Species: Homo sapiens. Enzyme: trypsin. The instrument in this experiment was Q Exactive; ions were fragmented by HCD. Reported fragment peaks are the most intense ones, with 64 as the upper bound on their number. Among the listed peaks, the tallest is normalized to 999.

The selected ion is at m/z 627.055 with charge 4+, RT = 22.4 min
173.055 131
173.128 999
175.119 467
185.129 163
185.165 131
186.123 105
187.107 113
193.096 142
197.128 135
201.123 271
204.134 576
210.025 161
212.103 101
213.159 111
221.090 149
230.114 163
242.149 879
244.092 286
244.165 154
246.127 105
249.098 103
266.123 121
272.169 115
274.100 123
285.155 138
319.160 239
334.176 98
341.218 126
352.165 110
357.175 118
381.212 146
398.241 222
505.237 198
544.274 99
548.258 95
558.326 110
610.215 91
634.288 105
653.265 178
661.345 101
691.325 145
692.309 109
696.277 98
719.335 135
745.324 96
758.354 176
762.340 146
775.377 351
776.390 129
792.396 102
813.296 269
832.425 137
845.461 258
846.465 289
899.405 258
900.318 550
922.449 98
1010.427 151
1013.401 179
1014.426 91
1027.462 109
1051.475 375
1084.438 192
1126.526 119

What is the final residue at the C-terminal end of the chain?
K, that is, lysine.

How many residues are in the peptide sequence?
It has 22 residues.

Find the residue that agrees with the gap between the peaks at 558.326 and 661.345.
Here the gap is 103.019, a match for cysteine (C) with its residue mass of 103.009.

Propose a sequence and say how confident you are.
KTQTVCNFTDGALVQHQEWDGK (prob. 0.99)

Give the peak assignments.
m/z 186.12: y2-H2O
m/z 187.11: y2-NH3
m/z 204.13: y2
m/z 242.15: GAL internal
m/z 244.09: DGA internal
m/z 319.16: y3
m/z 341.22: LVQ internal
m/z 357.18: DGAL internal
m/z 505.24: y4
m/z 558.33: b5
m/z 634.29: y5
m/z 661.35: b6
m/z 745.32: y6-NH3
m/z 758.35: b7-NH3
m/z 762.34: y6
m/z 775.38: b7
m/z 899.41: y7
m/z 922.45: b8
m/z 1010.43: y8-NH3
m/z 1027.46: y8
m/z 1126.53: y9

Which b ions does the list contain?
b5, b6, b7 and b8.

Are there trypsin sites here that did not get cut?
Yes: after K1 (1 in all).

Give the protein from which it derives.
Fatty acid-binding protein 5 (FABP5, Q01469), residues 82 to 103.

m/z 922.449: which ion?
m/z 922.449 is due to b8, that is, the first 8 residues (KTQTVCNF), charge 1+.